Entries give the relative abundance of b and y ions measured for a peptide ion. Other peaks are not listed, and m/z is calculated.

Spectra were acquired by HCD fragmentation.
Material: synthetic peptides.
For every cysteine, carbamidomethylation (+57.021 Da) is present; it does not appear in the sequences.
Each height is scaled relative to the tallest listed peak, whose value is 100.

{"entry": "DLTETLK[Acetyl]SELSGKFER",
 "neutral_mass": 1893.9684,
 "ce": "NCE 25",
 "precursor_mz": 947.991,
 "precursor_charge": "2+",
 "mz": [175.12,304.16,451.23,560.26,636.35,668.37,718.89,723.38,783.41,833.94,836.46,890.48,930.48,965.51,1052.54,1222.64,1335.73,1436.77],
 "h": [12.0,10.0,17.0,12.0,27.0,9.0,35.0,31.0,15.0,63.0,37.0,44.0,17.0,12.0,100.0,62.0,26.0,30.0],
 "ann": ["y1","y2","y3","b5","y5","y11 2+","y12 2+","y6","y13 2+","y14 2+","y7","y15 2+","b8","y8","y9","y10","y11","y12"]}

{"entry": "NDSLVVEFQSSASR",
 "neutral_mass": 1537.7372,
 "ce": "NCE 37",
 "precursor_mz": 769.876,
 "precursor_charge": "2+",
 "mz": [175.12,230.08,262.15,317.11,333.19,420.22,430.19,507.25,529.26,635.31,782.38,911.42,1010.49,1109.56,1119.53,1222.64,1309.67],
 "h": [12.0,51.0,5.0,31.0,2.0,6.0,10.0,12.0,7.0,13.0,41.0,58.0,100.0,52.0,4.0,13.0,6.0],
 "ann": ["y1","b2","y2","b3","y3","y4","b4","y5","b5","y6","y7","y8","y9","y10","b10","y11","y12"]}

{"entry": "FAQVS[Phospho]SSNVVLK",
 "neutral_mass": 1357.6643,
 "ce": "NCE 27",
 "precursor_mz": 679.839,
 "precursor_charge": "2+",
 "mz": [147.11,219.11,260.20,347.17,359.27,446.24,458.33,570.79,572.38,606.31,659.41,746.44,913.44,1000.41,1012.51],
 "h": [52.0,53.0,54.0,100.0,51.0,21.0,9.0,42.0,8.0,15.0,21.0,31.0,98.0,17.0,41.0],
 "ann": ["y1","b2","y2","b3","y3","b4","y4","y10 2+","y5","y11 2+","y6","y7","y8","b9","y9"]}